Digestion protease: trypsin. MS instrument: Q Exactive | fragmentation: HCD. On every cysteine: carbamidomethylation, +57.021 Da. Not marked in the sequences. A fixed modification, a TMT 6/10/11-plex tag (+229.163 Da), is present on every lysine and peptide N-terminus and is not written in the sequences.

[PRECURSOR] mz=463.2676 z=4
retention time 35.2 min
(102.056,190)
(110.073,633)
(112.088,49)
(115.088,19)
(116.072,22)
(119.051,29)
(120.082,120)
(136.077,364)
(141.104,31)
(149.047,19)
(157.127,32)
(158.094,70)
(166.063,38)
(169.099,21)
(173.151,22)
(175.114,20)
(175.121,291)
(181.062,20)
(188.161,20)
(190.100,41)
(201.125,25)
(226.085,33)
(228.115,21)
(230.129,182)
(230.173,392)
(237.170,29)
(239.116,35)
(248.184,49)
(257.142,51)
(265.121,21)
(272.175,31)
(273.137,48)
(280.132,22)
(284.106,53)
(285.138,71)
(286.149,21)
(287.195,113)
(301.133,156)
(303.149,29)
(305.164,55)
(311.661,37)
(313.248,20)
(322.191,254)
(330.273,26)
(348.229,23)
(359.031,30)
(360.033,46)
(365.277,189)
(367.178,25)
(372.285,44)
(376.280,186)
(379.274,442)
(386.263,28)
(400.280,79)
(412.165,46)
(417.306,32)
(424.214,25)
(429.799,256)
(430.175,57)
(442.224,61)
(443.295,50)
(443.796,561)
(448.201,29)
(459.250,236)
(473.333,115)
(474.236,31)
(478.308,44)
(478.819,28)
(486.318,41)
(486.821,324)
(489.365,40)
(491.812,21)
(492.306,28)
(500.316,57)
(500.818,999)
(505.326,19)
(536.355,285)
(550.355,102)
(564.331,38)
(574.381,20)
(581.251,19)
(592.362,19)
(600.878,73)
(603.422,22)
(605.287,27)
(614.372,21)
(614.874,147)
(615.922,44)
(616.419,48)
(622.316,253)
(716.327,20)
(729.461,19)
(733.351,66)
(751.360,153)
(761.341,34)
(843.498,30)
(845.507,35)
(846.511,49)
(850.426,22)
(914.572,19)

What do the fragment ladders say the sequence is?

The precursor at m/z 463.2676 with charge 4+ has a neutral mass of 1849.041 Da.

y series, C-terminal residue first, counted from water plus a proton (19.018):
y1 175.121: +156.103 = R
y2 322.191: +147.070 = F
y3 459.250: +137.059 = H
y4 622.316: +163.066 = Y
y5 751.360: +129.044 = E
y6 850.426: +99.066 = V
End of the y ladder to MH+: 999.62 = an unresolved gap

The b series goes from the N-terminus, and its starting value is a proton (1.007):
b1 287.195: +286.188 = G with the terminal +229.16
b2 400.280: +113.085 = L/I

b 400.280 plus y 850.426 differs from the neutral mass plus two protons by 600.35 = an unresolved gap

Together the steps give GL<gap 600.35>VEYHFR, with each open stretch written as its mass. Read L as L or I.

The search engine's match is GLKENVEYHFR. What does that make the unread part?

600.35 = K(tmt)EN (calculated 600.343)
Peptide mass: 1849.025 Da (calculated).

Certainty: 99%
Annotation: 102.056 E immonium; 110.073 H immonium; 112.088 R-NH3 immonium; 120.082 F immonium; 136.077 Y immonium; 158.094 y1-NH3; 175.121 y1; 230.129 y3²⁺; 230.173 tag ion; 257.142 internal HF-CO; 273.137 internal YH-CO; 285.138 internal HF; 287.195 b1; 301.133 internal YH; 303.149 y4-NH3²⁺; 305.164 y2-NH3; 311.661 y4²⁺; 322.191 y2; 367.178 y5-H2O²⁺; 372.285 a2; 379.274 b3²⁺; 400.280 b2; 412.165 internal EYH-H2O; 430.175 internal EYH; 442.224 y3-NH3; 443.796 b4²⁺; 448.201 internal YHF; 459.250 y3; 491.812 b5-H2O²⁺; 492.306 b5-NH3²⁺; 500.818 b5²⁺; 550.355 b6²⁺; 605.287 y4-NH3; 614.874 b7²⁺; 622.316 y4; 733.351 y5-H2O; 751.360 y5; 850.426 y6